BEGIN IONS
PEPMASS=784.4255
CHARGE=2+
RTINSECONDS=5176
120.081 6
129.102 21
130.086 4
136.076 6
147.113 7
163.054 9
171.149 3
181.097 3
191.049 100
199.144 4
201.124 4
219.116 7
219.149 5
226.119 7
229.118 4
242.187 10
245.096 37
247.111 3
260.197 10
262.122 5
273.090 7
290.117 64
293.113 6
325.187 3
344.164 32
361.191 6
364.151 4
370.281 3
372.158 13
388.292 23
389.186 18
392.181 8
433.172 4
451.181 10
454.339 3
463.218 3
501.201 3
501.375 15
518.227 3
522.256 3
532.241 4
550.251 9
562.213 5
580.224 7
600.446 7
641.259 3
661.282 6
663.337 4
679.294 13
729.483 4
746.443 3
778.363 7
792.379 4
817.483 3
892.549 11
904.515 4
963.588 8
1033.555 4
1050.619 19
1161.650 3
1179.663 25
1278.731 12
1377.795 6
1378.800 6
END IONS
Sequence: (+43.01)-M(+15.99)VVESAYEVIKLK [confident]
Monoisotopic mass: 1566.8327 Da | Precursor mass error: +2.4 ppm | Matched intensity: 70% | From protein: L-lactate dehydrogenase B chain (LDHB, P07195) | Location: 234-246 | Protein's organism: Homo sapiens | Precursor neutral mass: 1566.836 Da
Peaks accounted for:
147.113 → y1
260.197 → y2
388.292 → y3
501.375 → y4
600.446 → y5
729.483 → y6
892.549 → y7
963.588 → y8
1050.619 → y9
1179.663 → y10
1278.731 → y11
1377.795 → y12
191.049 → b1
290.117 → b2
389.186 → b3
518.227 → b4
129.102 → y1-H2O
130.086 → y1-NH3
242.187 → y2-H2O
370.281 → y3-H2O
1161.650 → y10-H2O
226.119 → b2-CH4SO
325.187 → b3-CH4SO
163.054 → a1
262.122 → a2
361.191 → a3
171.149 → internal VV-CO
199.144 → internal VV
201.124 → internal VE-CO
229.118 → internal VE
293.113 → internal YE
364.151 → internal AYE
392.181 → internal YEV
451.181 → internal ESAY
454.339 → internal VIKL
463.218 → internal AYEV
136.076 → immonium Y
1378.800 → y12 isotope

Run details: The sample was taken from Homo sapiens. Sample details: clinical group: histologically normal; time: fetal; material: heart; extract: basic reversed-phase peptide fractionation; method: basic reversed-phase fractionation, LTQ Orbitrap Elite; fraction: 20. Proteins were cut into peptides with trypsin. Fragmentation | HCD.